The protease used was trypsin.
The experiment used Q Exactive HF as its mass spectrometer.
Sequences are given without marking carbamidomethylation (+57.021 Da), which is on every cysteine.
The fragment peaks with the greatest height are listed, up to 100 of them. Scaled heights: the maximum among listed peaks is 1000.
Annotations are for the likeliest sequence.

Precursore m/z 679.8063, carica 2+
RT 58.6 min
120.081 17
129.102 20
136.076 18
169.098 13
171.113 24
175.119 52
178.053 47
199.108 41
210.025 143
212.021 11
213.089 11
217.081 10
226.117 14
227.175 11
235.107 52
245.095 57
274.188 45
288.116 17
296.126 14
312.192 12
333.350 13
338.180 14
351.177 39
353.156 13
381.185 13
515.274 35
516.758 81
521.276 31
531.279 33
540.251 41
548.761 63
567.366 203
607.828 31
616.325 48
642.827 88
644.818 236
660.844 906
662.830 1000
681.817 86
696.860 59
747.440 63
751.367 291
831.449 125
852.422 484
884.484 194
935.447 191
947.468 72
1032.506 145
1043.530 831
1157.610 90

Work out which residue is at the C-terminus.
Arginine, i.e. R.

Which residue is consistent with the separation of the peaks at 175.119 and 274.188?
Difference 99.069, in line with valine (V) (residue mass 99.068).

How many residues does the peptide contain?
11 residues.

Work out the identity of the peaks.
120.081 immonium F | 136.076 immonium Y | 175.119 y1 | 235.107 a2 | 245.095 b2-H2O | 274.188 y2 | 516.758 y9-CH4SO²⁺ | 531.279 y4 | 540.251 y9-NH3²⁺ | 548.761 y9²⁺ | 751.367 y6 | 852.422 y7 | 1032.506 y9-CH4SO

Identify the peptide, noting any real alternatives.
DFPM(+15.99)TGYQEVR 99%

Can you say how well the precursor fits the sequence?
The calculated m/z is 679.8059, so the error is +0.6 ppm.

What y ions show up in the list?
y1, y2, y4, y6, y7 and y9.

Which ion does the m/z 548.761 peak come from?
The peak at m/z 548.761 is assigned to y9²⁺, which represents the last 9 residues (PMTGYQEVR), charge 2+.

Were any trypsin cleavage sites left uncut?
No, none.